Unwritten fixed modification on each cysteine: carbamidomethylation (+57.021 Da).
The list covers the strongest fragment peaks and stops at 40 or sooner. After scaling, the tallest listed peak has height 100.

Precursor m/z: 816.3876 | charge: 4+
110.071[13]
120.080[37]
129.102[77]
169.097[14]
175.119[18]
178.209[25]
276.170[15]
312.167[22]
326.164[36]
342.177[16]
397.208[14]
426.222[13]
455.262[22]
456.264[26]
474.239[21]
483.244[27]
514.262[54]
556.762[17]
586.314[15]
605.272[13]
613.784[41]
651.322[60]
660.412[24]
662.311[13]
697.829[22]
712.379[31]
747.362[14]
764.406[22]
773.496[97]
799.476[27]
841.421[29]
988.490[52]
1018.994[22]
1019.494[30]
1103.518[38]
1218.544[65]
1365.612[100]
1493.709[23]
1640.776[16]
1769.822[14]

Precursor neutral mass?
3261.521 Da = 4 × (m/z − 1.00728).

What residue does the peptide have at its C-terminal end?
Arginine [R].

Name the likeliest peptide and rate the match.
RLEDHLSNM(+15.99)NPAVEFKFDDFEYNFIR
Estimated confidence: 0.99

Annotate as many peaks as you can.
y1+ = 175.119 | y5+ = 712.379 | y6+ = 841.421 | y7+ = 988.490 | y8+ = 1103.518 | y9+ = 1218.544 | y10+ = 1365.612 | y12+ = 1640.776 | y16++ = 1018.994 | b4+ = 514.262 | b5+ = 651.322 | b5++ = 326.164 | b6+ = 764.406 | b7++ = 426.222 | b8++ = 483.244 | b9++ = 556.762 | b10++ = 613.784 | b11++ = 662.311 | b12++ = 697.829 | b13+ = 1493.709 | b13++ = 747.362 | b15+ = 1769.822 | b8-H2O++ = 474.239 | b10-NH3++ = 605.272 | PA internal = 169.097 | FK internal = 276.170 | PAVE internal = 397.208 | imm(H) = 110.071 | imm(F) = 120.080 | y16++ iso1 = 1019.494

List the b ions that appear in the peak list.
b4, b5, b6, b7, b8, b9, b10, b11, b12, b13 and b15.

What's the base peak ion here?
m/z: 1365.612 | Ion: y10+ | Description: the last 10 residues (FDDFEYNFIR), charge 1+

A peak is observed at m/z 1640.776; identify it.
You are looking at y12+ at m/z 1640.776, which corresponds to the last 12 residues (FKFDDFEYNFIR), charge 1+.